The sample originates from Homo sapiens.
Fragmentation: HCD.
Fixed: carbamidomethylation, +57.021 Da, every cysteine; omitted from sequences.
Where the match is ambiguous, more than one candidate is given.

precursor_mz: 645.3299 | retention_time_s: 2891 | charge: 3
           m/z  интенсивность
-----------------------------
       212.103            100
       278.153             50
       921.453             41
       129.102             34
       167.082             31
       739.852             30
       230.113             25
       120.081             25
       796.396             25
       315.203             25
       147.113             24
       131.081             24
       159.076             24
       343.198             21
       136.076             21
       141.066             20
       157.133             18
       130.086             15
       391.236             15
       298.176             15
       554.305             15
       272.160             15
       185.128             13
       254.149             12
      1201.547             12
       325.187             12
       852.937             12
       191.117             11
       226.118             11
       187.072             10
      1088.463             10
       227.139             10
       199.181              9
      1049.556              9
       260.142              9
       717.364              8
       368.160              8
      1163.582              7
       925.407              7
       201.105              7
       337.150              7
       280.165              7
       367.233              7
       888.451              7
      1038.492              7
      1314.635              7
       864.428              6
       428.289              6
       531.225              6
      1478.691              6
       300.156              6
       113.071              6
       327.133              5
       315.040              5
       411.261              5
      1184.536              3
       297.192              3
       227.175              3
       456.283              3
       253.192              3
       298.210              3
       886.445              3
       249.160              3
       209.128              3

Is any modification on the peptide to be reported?
Modifications to report: none.

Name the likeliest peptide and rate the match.
ASALLGEENKGFYYIMK
Confidence: 0.99

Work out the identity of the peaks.
147.11: y1
278.15: y2
391.24: y3
554.31: y4
717.36: y5
864.43: y6
921.45: y7
1049.56: y8
1163.58: y9
1478.69: y12
739.85: y12^2
796.40: y13^2
852.94: y14^2
888.45: y15^2
159.08: b2
230.11: b3
343.20: b4
456.28: b5
129.10: y1-H2O
130.09: y1-NH3
260.14: y2-H2O
141.07: b2-H2O
212.10: b3-H2O
325.19: b4-H2O
131.08: a2
315.20: a4
428.29: a5
157.13: AL-CO internal
185.13: AL internal
187.07: GE internal
199.18: LL-CO internal
227.18: LL internal
254.15: SAL-H2O internal
272.16: SAL internal
298.21: ALL internal
300.16: LGE internal
327.13: YY internal
368.16: GFY internal
531.23: GFYY internal
120.08: immonium F
136.08: immonium Y

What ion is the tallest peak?
The identity of the m/z 212.103 peak is b3-H2O: the first 3 residues (ASA), charge 1+ after loss of water.